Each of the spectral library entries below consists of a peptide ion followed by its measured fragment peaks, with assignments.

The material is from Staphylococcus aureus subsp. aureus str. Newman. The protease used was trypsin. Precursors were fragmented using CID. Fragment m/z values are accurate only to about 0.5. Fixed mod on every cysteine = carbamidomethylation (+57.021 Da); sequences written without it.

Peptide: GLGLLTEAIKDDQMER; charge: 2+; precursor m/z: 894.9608
426.38 (9)(a5) 546.26 (8)(y4-NH3) 563.30 (45)(y4) 624.46 (12) 638.54 (8) 666.44 (9)(b7-H2O) 668.43 (26)(y11²⁺) 678.44 (48)(y5) 713.60 (8) 724.82 (19)
725.58 (11) 737.63 (17) 747.49 (8) 755.55 (19)(b8) 776.63 (8) 781.59 (26)(y13²⁺) 792.78 (10) 793.48 (65)(y6) 794.36 (9)(y6 iso1) 801.34 (9)
808.50 (9) 809.91 (38)(y14²⁺) 810.59 (11) 820.23 (12) 822.29 (9) 824.34 (8) 836.68 (8) 850.55 (29)(b9-H2O) 851.61 (8)(b9-H2O iso1) 860.59 (10)
864.14 (8) 866.45 (11)(y15²⁺) 867.56 (10) 868.60 (30)(b9) 872.38 (10) 873.12 (22) 875.92 (9) 876.78 (44) 877.66 (45) 878.71 (9)
883.10 (8) 885.69 (20) 921.52 (100)(y7) 922.44 (10)(y7 iso1) 1025.02 (14) 1034.57 (62)(y8) 1035.61 (12)(y8 iso1) 1059.17 (8) 1093.72 (8)(b11-H2O) 1105.64 (83)(y9)
1106.70 (18)(y9 iso1) 1111.73 (24)(b11) 1123.09 (7) 1163.75 (10) 1216.59 (10) 1226.72 (30)(b12) 1227.50 (10) 1234.66 (39)(y10) 1235.80 (12)(y10 iso1) 1335.73 (70)(y11)
1336.82 (14) 1448.80 (23)(y12) 1449.73 (9)(y12 iso1) 1615.02 (9)(b15)
Chance of being right: 99%

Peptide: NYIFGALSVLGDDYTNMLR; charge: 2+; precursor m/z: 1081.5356
559.43 (12) 634.52 (15)(y5) 649.31 (11)(b6-NH3) 650.23 (8) 762.35 (32)(b7-NH3) 763.44 (7)(b7-NH3 iso1) 779.51 (19)(b7) 797.46 (39)(y6) 798.42 (14)(y6 iso1) 832.96 (7)
834.42 (23) 835.51 (10) 848.50 (11)(b8-H2O) 849.59 (7) 886.84 (9)(y16²⁺) 912.58 (30)(y7) 913.52 (12)(y7 iso1) 914.61 (7) 916.62 (7) 917.56 (20)
930.52 (9) 947.47 (45) 948.61 (16) 951.73 (6) 965.37 (24) 966.76 (9) 973.94 (8) 978.68 (8) 1005.46 (8) 1006.46 (8)
1009.85 (7) 1027.56 (37)(y8) 1028.50 (13)(y8 iso1) 1058.27 (16) 1059.48 (9) 1060.50 (18) 1061.64 (19)(b10-NH3) 1063.68 (14) 1067.56 (9)(y9-NH3) 1131.27 (7)
1156.69 (7) 1180.64 (7)(y10-NH3) 1191.02 (7) 1197.61 (100)(y10) 1198.59 (53)(y10 iso1) 1205.62 (7) 1217.90 (7) 1231.38 (7) 1250.56 (9) 1296.78 (26)(y11)
1297.77 (23)(y11 iso1) 1316.26 (8) 1365.86 (7)(b13) 1370.81 (11) 1383.77 (53)(y12) 1384.77 (35)(y12 iso1) 1444.91 (8) 1475.21 (12) 1496.89 (13)(y13) 1497.87 (12)(y13 iso1)
1624.95 (17)(y15) 1626.10 (10)(y15 iso1) 1772.06 (8)(y16) 1773.01 (13)
Chance of being right: 99%

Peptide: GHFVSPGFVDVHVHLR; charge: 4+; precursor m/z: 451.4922
159.05 (3) 204.14 (2) 250.55 (7) 264.52 (3) 299.16 (3) 304.15 (5) 310.39 (2) 313.29 (4) 325.66 (11)(y8³⁺) 332.58 (4)
341.78 (19)(b7²⁺) 352.08 (2) 370.27 (3) 372.04 (3) 374.63 (26)(y9³⁺) 380.83 (20)(y6²⁺) 396.94 (3) 399.98 (2) 401.37 (6) 406.45 (2)
415.39 (25)(b8²⁺) 416.26 (2) 423.23 (3) 426.03 (100)(y11³⁺) 426.78 (6) 428.99 (3) 433.14 (6) 434.16 (6) 435.45 (3) 436.74 (2)
438.39 (43)(y7²⁺) 440.33 (2) 441.32 (8)(b4) 442.41 (35) 443.33 (3) 464.65 (6) 465.29 (2) 481.01 (2) 487.94 (58)(y8²⁺) 488.91 (2)
509.60 (4) 510.35 (10)(b5-H2O) 513.59 (5) 514.36 (2) 516.25 (3) 517.26 (2) 522.34 (3) 528.24 (25)(b5) 529.35 (5)(b5 iso1) 544.38 (2)
561.50 (42)(y9²⁺) 579.50 (2) 580.40 (4) 589.99 (51)(y10²⁺) 591.28 (3) 594.72 (2) 638.57 (31)(y11²⁺) 682.46 (12) 683.39 (3) 742.42 (5)
743.39 (29)(y6-NH3) 744.44 (6)(y6-NH3 iso1) 829.43 (7)(b8) 830.53 (5)
Chance of being right: 99%